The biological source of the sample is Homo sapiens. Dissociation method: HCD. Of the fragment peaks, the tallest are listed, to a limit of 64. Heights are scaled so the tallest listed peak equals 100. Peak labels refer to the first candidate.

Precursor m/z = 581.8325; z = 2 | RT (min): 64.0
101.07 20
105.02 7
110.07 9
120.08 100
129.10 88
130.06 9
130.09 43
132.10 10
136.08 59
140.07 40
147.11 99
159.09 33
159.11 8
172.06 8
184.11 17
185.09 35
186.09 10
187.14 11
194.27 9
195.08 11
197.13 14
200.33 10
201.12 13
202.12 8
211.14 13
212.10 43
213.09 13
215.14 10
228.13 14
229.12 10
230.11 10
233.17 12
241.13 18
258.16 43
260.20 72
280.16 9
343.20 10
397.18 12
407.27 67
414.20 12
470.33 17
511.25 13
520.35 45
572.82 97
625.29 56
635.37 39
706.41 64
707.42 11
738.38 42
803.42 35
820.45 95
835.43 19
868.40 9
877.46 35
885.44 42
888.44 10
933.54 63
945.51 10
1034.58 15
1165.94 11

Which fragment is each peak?
- y1 +K, 147.11
- y2 +L, 260.20
- y3 +F, 407.27
- y4 +I, 520.35
- y5 +D, 635.37
- y6 +A, 706.41
- y7 +N, 820.45
- y8 +L, 933.54
- y9 +T, 1034.58
- b2 +QT, 230.11
- b3 +L, 343.20
- y1-H2O, 129.10
- y1-NH3, 130.09
- y7-NH3, 803.42
- b2-H2O, 212.10
- b2-NH3, 213.09
- b5-NH3, 511.25
- b6-H2O, 625.29
- b7-H2O, 738.38
- b8-H2O, 885.44
- a1, 101.07
- a2, 202.12
- prec-H2O^2, 572.82
- internal NA, 186.09
- internal TL-CO, 187.14
- internal TL-H2O, 197.13
- internal DI-CO, 201.12
- internal TL, 215.14
- internal LN, 228.13
- internal DI, 229.12
- internal LNAD, 414.20
- Imm-F, 120.08

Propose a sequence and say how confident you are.
QTLNADIFLK (prob. 0.90)

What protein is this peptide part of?
Transmembrane protein 131 (TMEM131, Q92545), residues 1585 to 1594.